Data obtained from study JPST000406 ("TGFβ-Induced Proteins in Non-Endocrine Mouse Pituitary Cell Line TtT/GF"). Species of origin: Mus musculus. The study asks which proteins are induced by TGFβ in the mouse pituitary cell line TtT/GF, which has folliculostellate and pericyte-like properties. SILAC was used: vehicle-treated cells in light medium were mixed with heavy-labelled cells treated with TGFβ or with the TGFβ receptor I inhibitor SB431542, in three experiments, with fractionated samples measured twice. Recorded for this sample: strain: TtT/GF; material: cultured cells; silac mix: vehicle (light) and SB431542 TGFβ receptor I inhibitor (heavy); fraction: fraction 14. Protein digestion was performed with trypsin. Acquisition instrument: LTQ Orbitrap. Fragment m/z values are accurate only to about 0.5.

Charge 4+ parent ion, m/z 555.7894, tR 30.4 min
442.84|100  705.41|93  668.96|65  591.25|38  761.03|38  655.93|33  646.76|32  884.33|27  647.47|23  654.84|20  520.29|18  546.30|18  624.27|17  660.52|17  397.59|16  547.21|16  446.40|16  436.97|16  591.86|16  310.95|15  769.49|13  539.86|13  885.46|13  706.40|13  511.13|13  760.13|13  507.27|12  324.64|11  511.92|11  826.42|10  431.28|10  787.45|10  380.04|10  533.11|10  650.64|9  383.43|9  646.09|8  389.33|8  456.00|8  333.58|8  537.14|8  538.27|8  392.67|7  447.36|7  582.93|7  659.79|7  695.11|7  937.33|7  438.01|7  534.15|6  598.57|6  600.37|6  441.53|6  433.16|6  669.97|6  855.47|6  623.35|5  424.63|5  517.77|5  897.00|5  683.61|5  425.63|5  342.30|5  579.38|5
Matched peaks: 442.84: y7++, 456.00: b8++, 511.13: y4+, 520.29: b9++, 533.11: b13+++, 591.25: y9++, 600.37: b10++, 624.27: y5+, 655.93: y10++, 668.96: b11++, 705.41: y11++, 769.49: y12++, 787.45: y6+, 826.42: y13++, 855.47: b14++, 884.33: y7+, 885.46: y7+ M+1
Peptide matches:
#1 HK[Label:13C(6)]PVTNQVEC[Carbamidomethyl]HPYLTQEK[Label:13C(6)] | secure
Molecular formula: C84[13C]12H150N28O30S
Share of listed intensity explained: 48%
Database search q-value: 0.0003
Neutral mass: 2219.128 Da
Stretches of unproven order: H1-T5, T15-K18